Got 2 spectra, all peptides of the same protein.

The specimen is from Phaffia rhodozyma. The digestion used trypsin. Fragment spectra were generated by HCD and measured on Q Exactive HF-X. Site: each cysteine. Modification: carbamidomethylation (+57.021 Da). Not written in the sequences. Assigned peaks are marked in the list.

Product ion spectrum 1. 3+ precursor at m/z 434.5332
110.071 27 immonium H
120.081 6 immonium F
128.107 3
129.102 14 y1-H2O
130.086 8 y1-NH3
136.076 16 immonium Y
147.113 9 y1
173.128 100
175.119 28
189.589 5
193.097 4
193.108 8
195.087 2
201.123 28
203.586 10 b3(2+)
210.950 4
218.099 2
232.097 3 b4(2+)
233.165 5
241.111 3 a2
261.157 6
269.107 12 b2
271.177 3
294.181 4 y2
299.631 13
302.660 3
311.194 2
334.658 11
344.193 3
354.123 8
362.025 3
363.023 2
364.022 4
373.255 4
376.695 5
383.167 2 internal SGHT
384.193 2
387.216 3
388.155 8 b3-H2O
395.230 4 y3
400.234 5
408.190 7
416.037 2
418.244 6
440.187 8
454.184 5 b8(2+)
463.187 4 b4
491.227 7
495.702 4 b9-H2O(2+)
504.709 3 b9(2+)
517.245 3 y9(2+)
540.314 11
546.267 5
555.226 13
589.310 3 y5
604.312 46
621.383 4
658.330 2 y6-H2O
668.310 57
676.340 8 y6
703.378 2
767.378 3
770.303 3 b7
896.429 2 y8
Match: HMHGYSGHTFK, probability 0.99
Apparently also in the isolation window: TVLM(+15.99)M(+15.99)GGK/2 at m/z 434.72, with b2 at 201.123 | y3 at 261.157 | y4 at 408.190 | y5 at 555.226 | y6 at 668.310 | y7 at 767.378

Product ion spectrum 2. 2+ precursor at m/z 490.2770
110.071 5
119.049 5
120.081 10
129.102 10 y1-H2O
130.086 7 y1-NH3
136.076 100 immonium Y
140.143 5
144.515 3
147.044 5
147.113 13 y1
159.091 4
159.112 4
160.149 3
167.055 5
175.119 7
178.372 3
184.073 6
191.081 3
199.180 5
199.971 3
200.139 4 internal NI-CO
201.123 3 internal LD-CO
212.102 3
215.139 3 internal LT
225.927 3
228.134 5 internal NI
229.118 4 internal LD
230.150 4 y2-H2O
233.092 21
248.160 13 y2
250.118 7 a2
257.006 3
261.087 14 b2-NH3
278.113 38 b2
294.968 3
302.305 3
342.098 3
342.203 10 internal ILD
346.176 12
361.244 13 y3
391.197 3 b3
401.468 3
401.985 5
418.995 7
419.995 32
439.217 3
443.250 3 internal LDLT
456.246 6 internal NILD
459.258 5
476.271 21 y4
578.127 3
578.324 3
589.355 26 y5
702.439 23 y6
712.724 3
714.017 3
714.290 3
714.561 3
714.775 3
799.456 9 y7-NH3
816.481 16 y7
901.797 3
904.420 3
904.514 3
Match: YNILDLTK, probability 0.99

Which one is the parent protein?
Catalase (A0A0F7SYD4).

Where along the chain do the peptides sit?
HMHGYSGHTFK (196-206), YNILDLTK (279-286).

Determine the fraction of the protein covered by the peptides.
They cover 19 of 523 residues (4%).